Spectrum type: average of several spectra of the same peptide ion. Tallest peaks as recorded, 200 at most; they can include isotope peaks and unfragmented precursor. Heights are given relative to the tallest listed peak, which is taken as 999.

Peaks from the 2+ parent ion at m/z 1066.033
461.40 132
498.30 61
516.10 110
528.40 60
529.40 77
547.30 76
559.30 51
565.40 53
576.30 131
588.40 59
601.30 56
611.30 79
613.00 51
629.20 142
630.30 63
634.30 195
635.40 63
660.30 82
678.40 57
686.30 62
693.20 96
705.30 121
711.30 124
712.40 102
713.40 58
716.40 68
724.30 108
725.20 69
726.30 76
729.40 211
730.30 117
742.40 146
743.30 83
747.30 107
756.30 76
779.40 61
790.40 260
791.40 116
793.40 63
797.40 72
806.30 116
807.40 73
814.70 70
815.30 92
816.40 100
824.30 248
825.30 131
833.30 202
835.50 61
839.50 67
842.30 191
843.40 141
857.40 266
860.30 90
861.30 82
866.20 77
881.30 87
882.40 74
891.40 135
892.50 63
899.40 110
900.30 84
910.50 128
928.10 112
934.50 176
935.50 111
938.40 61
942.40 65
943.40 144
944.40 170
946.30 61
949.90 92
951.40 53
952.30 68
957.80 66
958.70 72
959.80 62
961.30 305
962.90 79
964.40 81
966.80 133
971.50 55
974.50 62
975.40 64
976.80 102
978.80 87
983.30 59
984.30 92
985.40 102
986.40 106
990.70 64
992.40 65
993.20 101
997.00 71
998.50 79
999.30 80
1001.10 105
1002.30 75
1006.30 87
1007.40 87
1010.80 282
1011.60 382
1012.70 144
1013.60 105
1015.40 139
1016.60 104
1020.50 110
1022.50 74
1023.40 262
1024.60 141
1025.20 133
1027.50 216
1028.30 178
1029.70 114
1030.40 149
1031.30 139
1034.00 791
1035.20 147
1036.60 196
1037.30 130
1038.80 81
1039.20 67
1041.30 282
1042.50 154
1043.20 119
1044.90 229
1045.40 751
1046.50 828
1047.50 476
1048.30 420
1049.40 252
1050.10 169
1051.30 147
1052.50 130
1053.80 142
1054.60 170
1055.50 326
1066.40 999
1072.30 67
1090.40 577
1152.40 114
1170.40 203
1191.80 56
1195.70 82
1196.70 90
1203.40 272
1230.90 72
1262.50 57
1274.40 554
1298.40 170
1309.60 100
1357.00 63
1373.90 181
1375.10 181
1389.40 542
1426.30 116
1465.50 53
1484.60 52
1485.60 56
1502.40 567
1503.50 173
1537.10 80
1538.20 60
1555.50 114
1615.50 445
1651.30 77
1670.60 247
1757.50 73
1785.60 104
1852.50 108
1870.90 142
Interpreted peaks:
  576.30 y(5)
  705.30 y(6) +E
  833.30 y(7) +Q
  961.30 y(8) +Q
  1090.40 y(9) +E
  1203.40 y(10) +L
  1274.40 y(11) +A
  1389.40 y(12) +D
  1502.40 y(13) +L
  1615.50 y(14) +I
  1785.60 y(16) +GI
  516.10 b(5)
  629.20 b(6) +I
  742.40 b(7) +L
  857.40 b(8) +D
  1041.30 b(10) +AL
  1170.40 b(11) +E
  1298.40 b(12) +Q
  1555.50 b(14) +QE
  1670.60 b(15) +D
  1757.50 b(16) +S
  686.30 y(12)-18^2
  1484.60 y(13)-18
  1485.60 y(13)-17
  724.30 b(7)-18
  1023.40 b(10)-18
  1152.40 b(11)-18
  601.30 a(6)
  630.30 b(6) iso1
  743.30 b(7) iso1
  1024.60 b(10)-18 iso1
  1042.50 b(10) iso1
  1503.50 y(13) iso1
Ranked matches:
  TPM[+15.9949]GIILDALEQQEDSINK (99%)
Modified residues: oxidation on M3; Monoisotopic mass: 2130.0515 Da; Cleavages seen: 13 of 18; Stretches of unproven order: T1-M3, G4-I5, I17-K19

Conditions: The sample derives from Rattus norvegicus. MS2 fragmentation method: CID. Low-resolution MS/MS; allow 0.5 m/z on fragment masses.